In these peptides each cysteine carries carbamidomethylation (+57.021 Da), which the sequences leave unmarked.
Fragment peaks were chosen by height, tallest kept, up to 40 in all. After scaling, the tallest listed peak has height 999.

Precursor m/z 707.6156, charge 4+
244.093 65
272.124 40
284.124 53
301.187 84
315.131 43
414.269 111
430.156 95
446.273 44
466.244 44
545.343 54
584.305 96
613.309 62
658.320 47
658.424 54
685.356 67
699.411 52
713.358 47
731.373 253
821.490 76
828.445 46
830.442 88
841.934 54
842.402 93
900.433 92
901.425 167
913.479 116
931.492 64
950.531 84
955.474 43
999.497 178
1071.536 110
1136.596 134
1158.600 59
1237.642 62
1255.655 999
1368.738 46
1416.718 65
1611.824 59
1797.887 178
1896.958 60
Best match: TKAPADFVTVDADQIPSDKEGLDIGPK (prob. 0.99)
Calculated mass: 2826.4287 Da
Precursor mass error: +1.6 ppm
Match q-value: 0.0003
Measured neutral mass: 2826.433 Da
Order not shown by the fragments: T1-A3, P4-D6, D13-Q14, S17-K19, E20-D23, I24-K27
Identified fragments: int. DQ = 244.093, int. PAD = 284.124, b3 = 301.187, int. ADQ = 315.131, y4 = 414.269, int. DADQ = 430.156, b9^2 = 466.244, b6 = 584.305, b7-18 = 713.358, b7 = 731.373, y8 = 828.445, b8 = 830.442, y16^2 = 841.934, b9-18 = 913.479, b9 = 931.492, y19^2 = 999.497, y11 = 1158.600, y12-18 = 1237.642, y12 = 1255.655, y13 = 1368.738, y15 = 1611.824, y17 = 1797.887, y18 = 1896.958

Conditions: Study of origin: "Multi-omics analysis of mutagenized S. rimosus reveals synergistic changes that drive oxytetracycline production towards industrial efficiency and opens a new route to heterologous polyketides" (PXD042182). Origin (species): Streptomyces rimosus subsp. rimosus. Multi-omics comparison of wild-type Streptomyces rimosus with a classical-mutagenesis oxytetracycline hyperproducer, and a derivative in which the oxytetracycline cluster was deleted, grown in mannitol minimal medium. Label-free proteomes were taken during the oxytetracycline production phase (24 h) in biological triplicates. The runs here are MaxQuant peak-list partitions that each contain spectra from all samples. Conditions of this sample: material: cells. Protein digestion was performed with trypsin. Recorded on Q Exactive HF. These are deconvoluted peaks, so an ion of higher charge, the precursor included, can appear at its 1+ m/z.